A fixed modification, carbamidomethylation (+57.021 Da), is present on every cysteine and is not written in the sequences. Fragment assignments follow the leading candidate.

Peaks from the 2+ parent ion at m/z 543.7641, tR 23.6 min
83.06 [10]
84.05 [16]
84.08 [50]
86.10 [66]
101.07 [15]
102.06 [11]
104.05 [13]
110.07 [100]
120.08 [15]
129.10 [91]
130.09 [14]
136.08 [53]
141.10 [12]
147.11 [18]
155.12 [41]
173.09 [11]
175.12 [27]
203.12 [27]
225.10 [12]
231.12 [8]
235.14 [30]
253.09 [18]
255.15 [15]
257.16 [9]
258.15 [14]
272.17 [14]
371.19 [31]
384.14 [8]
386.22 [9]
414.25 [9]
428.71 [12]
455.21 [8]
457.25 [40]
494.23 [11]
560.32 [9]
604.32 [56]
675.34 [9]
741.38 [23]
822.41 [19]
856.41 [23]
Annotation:
mz,ion
175.12,y1 +R
272.17,y2 +P
386.22,y3 +N
457.25,y4 +A
604.32,y5 +F
741.38,y6 +H
371.19,y6(2+)
856.41,y7 +D
428.71,y7(2+)
494.23,y8(2+) +M
231.12,b2 +VM
255.15,y2-NH3
203.12,a2
225.10,int. DH-CO
253.09,int. DH
384.14,int. MDH
104.05,immonium M
110.07,immonium H
120.08,immonium F
Best match: VMDHFANPR 0.99
Chemical formula: C47H71N15O13S; Theoretical neutral mass: 1085.5076 Da; Share of listed intensity explained: 47%; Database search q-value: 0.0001; Measured neutral mass: 1085.514 Da

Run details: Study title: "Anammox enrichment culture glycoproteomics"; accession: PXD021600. The study's record names Candidatus Kuenenia stuttgartensis and Candidatus Brocadia sapporoensis. Enzymatic digestion was performed using trypsin. Instrument used: Q Exactive. Fragmentation used: HCD.